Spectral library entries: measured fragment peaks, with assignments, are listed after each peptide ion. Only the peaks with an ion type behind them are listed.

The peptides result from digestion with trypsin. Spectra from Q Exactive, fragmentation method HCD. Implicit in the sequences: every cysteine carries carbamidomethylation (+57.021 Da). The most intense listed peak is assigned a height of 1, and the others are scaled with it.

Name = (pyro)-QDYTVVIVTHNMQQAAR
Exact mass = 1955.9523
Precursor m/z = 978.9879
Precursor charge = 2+
"m/z","intensidad","asignación"
"362.134","0.054","a3"
"390.129","0.066","b3"
"473.168","1.000","b4-H2O"
"478.229","0.066","y8(2+)"
"491.177","0.311","b4"
"572.234","0.667","b5-H2O"
"573.312","0.087","y5"
"590.246","0.220","b5"
"689.314","0.103","b6"
"818.389","0.190","y7"
"955.451","0.280","y8"
"1039.487","0.063","y9-NH3"
"1056.499","0.519","y9"
"1155.572","0.566","y10"
"1268.656","0.439","y11"
"1367.735","0.346","y12"
Reliability: 99%

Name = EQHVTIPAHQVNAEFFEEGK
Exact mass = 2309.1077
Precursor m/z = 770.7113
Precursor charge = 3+
"m/z","intensidad","asignación"
"186.124","0.198","y2-H2O"
"204.134","0.607","y2"
"209.139","0.453","internal HV-CO"
"237.135","0.413","internal HV"
"266.125","0.375","internal QH"
"277.119","0.241","internal EF"
"306.157","0.178","internal PAH"
"315.167","0.585","y3-H2O"
"333.177","0.344","y3"
"377.157","1.000","b3-H2O"
"395.168","0.828","b3"
"434.213","0.419","internal PAHQ"
"444.210","0.247","y4-H2O"
"462.220","0.308","y4"
"476.226","0.307","b4-H2O"
"494.241","0.304","b4"
"562.283","0.274","b10-H2O(2+)"
"577.276","0.532","b5-H2O"
"609.289","0.374","y5"
"690.362","0.449","b6-H2O"
"717.836","0.380","y12(2+)"
"756.358","0.313","y6"
"801.880","0.172","y14(2+)"
"885.400","0.178","y7"
"956.432","0.200","y8"
"1070.480","0.339","y9"
"1169.557","0.433","y10"
"1297.614","0.197","y11"
Reliability: 99%

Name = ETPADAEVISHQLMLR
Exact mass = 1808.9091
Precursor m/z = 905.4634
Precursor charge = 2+
"m/z","intensidad","asignación"
"187.072","0.052","internal AD"
"201.088","0.100","internal AE"
"213.087","0.095","b2-H2O"
"225.099","0.088","internal SH"
"284.125","0.851","internal PAD"
"288.203","0.101","y2"
"300.156","0.110","a3"
"310.141","0.104","b3-H2O"
"316.115","0.048","internal DAE"
"355.163","0.202","internal PADA"
"419.244","0.127","y3"
"466.242","0.093","internal ISHQ"
"484.203","0.436","internal PADAE"
"496.206","0.091","b5-H2O"
"532.328","0.138","y4"
"567.238","0.092","b6-H2O"
"583.273","0.205","internal PADAEV"
"660.390","0.226","y5"
"706.367","0.106","y12(2+)"
"790.416","0.167","y14(2+)"
"797.446","0.315","y6"
"884.478","1.000","y7"
"997.563","0.969","y8"
"1096.633","0.563","y9"
"1225.668","0.385","y10"
"1296.706","0.330","y11"
"1411.741","0.246","y12"
"1482.781","0.128","y13"
"1579.827","0.131","y14"
Reliability: 99%